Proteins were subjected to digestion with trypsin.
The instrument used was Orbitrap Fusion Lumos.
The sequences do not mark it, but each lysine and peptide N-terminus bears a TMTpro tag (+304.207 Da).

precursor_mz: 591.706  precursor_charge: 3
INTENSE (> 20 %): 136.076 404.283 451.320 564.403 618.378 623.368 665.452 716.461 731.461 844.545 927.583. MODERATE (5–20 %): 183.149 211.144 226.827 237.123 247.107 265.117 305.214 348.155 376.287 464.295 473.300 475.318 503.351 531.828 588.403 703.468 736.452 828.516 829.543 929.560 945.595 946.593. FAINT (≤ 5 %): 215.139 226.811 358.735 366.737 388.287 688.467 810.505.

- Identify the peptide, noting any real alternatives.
  VVDLLTYTIK (0.99)

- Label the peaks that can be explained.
  136.076 = Y immonium | 215.139 = internal-LT | 237.123 = internal-TY-CO | 247.107 = internal-TY-H2O | 265.117 = internal-TY | 305.214 = whole tag | 376.287 = a1 | 404.283 = b1 | 451.320 = y1 | 503.351 = b2 | 564.403 = y2 | 618.378 = b3 | 665.452 = y3 | 703.468 = a4 | 731.461 = b4 | 810.505 = y4-H2O | 828.516 = y4 | 844.545 = b5 | 927.583 = b6-H2O | 929.560 = y5 | 945.595 = b6
Another precursor seems to contribute: GLLQLPILGDK (3+), giving 475.318 = b2 | 588.403 = b3 | 623.368 = y3 | 716.461 = b4 | 736.452 = y4 | 829.543 = b5 | 946.593 = y6